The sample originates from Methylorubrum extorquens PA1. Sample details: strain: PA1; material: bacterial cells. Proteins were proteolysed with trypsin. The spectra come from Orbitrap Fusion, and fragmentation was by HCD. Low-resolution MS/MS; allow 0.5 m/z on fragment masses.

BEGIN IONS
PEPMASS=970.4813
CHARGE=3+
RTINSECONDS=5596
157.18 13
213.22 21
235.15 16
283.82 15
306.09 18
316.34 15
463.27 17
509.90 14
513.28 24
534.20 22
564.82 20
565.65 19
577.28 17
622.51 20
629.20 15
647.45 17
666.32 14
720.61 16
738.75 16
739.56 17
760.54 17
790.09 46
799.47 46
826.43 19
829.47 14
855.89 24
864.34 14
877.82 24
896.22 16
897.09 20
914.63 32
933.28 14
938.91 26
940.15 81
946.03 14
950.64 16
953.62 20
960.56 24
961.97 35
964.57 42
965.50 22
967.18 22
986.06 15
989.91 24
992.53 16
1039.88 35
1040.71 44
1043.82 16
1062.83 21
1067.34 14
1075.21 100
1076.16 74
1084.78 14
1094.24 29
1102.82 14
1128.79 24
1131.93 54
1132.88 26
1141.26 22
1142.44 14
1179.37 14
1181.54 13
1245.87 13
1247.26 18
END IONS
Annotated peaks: no ion series assigned
Top candidate: unknown